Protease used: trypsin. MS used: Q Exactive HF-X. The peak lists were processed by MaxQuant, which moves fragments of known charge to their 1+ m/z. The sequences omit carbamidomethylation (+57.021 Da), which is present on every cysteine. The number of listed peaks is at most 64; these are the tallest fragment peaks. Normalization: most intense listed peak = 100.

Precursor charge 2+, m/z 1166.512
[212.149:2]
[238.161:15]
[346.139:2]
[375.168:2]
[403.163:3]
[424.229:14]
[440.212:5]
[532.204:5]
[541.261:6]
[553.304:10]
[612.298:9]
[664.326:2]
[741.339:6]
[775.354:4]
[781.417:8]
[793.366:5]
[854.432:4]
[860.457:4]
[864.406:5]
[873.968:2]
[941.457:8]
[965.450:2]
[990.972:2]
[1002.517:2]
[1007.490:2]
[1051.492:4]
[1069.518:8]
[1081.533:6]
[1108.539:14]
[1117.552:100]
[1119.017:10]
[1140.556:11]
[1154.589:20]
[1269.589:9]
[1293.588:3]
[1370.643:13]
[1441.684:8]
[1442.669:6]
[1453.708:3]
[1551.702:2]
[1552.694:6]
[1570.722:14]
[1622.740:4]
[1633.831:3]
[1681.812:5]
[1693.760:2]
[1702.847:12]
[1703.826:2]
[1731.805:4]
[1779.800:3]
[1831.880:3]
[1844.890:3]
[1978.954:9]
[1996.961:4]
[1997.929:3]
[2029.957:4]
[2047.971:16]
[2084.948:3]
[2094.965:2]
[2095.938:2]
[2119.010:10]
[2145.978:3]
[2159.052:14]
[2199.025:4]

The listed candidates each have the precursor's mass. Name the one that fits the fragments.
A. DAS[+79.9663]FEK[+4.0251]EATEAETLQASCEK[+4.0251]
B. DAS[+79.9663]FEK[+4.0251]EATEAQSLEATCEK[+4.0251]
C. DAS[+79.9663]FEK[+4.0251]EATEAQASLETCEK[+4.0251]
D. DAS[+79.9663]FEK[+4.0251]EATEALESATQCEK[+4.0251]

Option B: DAS[+79.9663]FEK[+4.0251]EATEAQSLEATCEK[+4.0251]. Matched ions (b and y): 11 for A, 15 for B, 13 for C and 11 for D.

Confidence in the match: secure, 99%
Matched peaks:
2047.971 → y18-98
1570.722 → y14
1370.643 → y12
1702.847 → y15
1140.556 → y10
2119.010 → y19-98
612.298 → y5
1978.954 → y17
1269.589 → y11
1441.684 → y13
941.457 → y8
1069.518 → y9
741.339 → y6
541.261 → y4
440.212 → y3
532.204 → b5-98
793.366 → b7-98
864.406 → b8-98
854.432 → y7
1622.740 → b15-98
1831.880 → y16
403.163 → b4-98
1293.588 → b12-98
664.326 → b6-98
965.450 → b9-98